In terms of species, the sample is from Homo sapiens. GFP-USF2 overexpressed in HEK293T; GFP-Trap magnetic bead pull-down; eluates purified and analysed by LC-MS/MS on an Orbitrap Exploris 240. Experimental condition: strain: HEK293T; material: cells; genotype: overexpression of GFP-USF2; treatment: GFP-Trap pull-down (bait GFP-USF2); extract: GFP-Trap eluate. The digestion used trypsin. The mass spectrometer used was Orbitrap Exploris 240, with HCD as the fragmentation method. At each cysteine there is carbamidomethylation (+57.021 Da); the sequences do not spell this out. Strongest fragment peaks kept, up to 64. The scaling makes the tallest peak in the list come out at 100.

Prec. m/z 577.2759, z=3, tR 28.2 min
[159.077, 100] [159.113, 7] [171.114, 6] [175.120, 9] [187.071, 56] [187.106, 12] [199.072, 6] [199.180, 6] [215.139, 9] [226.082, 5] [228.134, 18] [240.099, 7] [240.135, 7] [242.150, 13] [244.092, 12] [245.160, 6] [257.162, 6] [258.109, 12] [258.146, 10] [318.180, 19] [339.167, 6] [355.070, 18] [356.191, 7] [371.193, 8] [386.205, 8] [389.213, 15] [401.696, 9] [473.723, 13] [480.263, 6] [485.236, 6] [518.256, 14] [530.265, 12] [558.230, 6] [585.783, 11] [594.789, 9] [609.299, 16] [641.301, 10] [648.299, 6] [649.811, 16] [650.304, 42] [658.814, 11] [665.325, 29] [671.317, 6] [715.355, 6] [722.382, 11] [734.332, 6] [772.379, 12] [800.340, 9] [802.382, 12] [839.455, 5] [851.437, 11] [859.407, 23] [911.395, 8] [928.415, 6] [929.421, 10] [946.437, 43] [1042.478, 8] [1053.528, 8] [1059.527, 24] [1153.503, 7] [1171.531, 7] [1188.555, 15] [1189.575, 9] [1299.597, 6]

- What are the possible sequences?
  GEGGLQELSGHFENQK [very strong, 99%]

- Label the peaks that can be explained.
  159.077,a2
171.114,internal-GL
187.071,b2
226.082,b3-H2O
228.134,internal-GGL
240.099,internal-QE-H2O
242.150,internal-LQ
244.092,b3
257.162,y2-H2O
258.109,internal-QE
258.146,y2-NH3
356.191,internal-GGLQ
371.193,internal-LQE
389.213,y3
401.696,y6(2+)
473.723,y8(2+)
518.256,y4
530.265,y9(2+)
585.783,y10-H2O(2+)
594.789,y10(2+)
648.299,y5-NH3
649.811,y11-H2O(2+)
650.304,y11-NH3(2+)
658.814,y11(2+)
665.325,y5
715.355,y12(2+)
772.379,y14(2+)
802.382,y6
859.407,y7
929.421,y8-NH3
946.437,y8
1059.527,y9
1171.531,y10-NH3
1188.555,y10
1299.597,y11-NH3

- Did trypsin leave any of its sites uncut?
  No.